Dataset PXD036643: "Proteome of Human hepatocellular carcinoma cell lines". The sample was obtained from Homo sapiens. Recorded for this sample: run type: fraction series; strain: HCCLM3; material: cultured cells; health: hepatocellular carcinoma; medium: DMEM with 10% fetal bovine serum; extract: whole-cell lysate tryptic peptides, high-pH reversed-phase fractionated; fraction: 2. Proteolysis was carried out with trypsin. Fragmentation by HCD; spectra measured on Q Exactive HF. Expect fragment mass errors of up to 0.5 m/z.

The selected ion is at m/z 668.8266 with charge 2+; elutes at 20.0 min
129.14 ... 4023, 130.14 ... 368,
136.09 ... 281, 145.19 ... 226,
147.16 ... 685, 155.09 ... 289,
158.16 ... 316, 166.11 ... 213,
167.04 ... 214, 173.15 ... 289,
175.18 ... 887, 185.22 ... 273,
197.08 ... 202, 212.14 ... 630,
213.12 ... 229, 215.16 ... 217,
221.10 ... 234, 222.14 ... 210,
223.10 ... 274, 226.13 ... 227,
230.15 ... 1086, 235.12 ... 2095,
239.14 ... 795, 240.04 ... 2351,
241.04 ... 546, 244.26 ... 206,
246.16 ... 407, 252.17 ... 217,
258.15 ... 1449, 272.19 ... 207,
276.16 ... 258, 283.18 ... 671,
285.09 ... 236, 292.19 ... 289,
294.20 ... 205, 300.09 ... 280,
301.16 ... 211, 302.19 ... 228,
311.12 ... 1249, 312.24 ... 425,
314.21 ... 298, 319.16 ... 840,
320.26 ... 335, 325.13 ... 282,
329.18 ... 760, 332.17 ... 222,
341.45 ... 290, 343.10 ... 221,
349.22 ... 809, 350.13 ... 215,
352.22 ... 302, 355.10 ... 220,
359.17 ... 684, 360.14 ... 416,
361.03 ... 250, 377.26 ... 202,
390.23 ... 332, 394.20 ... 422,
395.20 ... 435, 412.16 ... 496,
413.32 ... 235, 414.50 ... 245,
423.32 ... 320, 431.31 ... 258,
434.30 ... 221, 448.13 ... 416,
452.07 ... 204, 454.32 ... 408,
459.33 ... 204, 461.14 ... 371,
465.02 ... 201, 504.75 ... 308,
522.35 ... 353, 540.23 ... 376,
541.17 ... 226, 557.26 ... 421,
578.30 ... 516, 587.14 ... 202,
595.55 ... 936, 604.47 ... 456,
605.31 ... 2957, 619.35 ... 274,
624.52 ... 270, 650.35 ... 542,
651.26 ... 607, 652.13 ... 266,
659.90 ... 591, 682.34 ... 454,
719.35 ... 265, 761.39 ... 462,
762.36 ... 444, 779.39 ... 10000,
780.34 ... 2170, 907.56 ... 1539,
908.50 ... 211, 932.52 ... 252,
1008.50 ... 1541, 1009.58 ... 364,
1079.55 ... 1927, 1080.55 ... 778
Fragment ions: 175.18 (y1); 246.16 (y2); 359.17 (y3); 522.35 (y4); 651.26 (y5); 779.39 (y6); 1079.55 (y9); 258.15 (b2); 761.39 (y6-H2O); 240.04 (b2-H2O); 355.10 (b3-NH3); 129.14 (a1); 230.15 (a2); 136.09 (Y immonium); 652.13 (y5 isotope); 780.34 (y6 isotope); 1080.55 (y9 isotope)
Assignment: [+42.0106]-NTNDAKEYLAR
Assignment confidence: 95%
Formula: C56H89N17O21; Theoretical neutral mass: 1335.6419 Da; Intensity explained: 43%; Protein: Adenylate kinase isoenzyme 5 (AK5, Q9Y6K8); Residues: 2-12; Measured neutral mass: 1335.639 Da